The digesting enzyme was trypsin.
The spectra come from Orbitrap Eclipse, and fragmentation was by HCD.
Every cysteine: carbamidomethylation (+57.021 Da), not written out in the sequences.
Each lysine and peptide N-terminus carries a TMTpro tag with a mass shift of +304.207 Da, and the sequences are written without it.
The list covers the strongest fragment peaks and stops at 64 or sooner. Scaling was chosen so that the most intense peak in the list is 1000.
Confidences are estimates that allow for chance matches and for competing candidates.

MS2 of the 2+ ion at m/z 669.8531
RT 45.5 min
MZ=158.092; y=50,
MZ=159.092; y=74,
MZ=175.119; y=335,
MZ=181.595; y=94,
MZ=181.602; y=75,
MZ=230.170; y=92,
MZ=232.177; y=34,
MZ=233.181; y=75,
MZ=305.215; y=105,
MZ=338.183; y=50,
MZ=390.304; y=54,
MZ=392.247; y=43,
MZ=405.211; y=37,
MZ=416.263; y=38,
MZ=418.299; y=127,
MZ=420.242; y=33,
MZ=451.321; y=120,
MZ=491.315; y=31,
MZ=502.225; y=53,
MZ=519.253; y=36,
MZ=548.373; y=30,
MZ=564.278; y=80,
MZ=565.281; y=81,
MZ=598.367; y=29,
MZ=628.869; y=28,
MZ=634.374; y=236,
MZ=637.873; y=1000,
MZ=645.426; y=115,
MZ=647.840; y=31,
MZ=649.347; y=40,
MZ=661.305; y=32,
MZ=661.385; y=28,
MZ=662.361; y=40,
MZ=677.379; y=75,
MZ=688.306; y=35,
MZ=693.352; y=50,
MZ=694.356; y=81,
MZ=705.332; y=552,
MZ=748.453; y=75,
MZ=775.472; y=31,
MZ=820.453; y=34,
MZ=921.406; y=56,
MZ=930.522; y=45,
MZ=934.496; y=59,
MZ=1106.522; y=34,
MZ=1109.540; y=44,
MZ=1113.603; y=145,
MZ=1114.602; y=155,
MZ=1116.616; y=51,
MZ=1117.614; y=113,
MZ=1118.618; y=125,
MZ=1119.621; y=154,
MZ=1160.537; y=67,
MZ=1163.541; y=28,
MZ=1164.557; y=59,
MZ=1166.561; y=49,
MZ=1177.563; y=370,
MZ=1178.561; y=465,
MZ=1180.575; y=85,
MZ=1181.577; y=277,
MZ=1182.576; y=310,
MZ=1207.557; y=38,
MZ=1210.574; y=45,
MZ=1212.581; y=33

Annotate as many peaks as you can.
705.332 = y5, 175.119 = y1, 634.374 = b3, 418.299 = b1, 305.215 = whole tag, 159.092 = Imm-W, 934.496 = b5, 921.406 = y7, 390.304 = a1, 502.225 = y4-NH3, 158.092 = y1-NH3, 405.211 = y3, 519.253 = y4, 688.306 = y5-NH3, 820.453 = b4

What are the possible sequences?
ITDWNTER, probability 0.99

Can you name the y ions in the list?
y1, y3, y4, y5 and y7.

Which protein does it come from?
Cytochrome P450 7B1 (Cyp7b1, Q60991), residues 170 to 177.